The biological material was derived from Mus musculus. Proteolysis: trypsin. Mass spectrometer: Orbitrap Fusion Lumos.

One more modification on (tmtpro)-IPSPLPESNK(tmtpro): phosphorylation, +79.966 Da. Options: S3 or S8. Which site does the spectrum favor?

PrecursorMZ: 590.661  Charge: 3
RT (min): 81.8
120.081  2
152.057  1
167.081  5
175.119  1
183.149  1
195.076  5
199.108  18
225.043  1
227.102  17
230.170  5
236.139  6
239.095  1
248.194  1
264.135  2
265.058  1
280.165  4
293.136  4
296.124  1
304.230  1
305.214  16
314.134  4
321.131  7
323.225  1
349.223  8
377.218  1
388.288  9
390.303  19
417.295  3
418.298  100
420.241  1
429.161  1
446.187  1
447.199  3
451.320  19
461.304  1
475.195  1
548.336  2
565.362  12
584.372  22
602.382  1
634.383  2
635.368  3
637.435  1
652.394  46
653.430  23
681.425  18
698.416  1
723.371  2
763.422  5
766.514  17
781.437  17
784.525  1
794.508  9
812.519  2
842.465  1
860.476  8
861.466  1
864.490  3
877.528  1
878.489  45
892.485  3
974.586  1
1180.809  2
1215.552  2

The position is S3, as in (tmtpro)-IPS(ph)PLPESNK(tmtpro). Take y3 at 652.394, y4 at 781.437 and y5 at 878.489: this evidence fits S3 and not S8.

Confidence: firm
Matched peaks: 418.298 = b1, 652.394 = y3, 878.489 = y5, 584.372 = b3-H3PO4, 390.303 = a1, 451.320 = y1, 199.108 = internal PE-CO, 681.425 = b4-H3PO4, 227.102 = internal PE, 781.437 = y4, 305.214 = whole tag, 565.362 = y2, 794.508 = b5-H3PO4, 860.476 = y5-H2O, 763.422 = y4-H2O, 314.134 = internal PES, 635.368 = y3-NH3, 864.490 = a5, 892.485 = b5, 548.336 = y2-NH3, 634.383 = y3-H2O, 265.058 = internal PS(ph), 296.124 = internal PES-H2O, 861.466 = y5-NH3, 475.195 = internal PS(ph)PL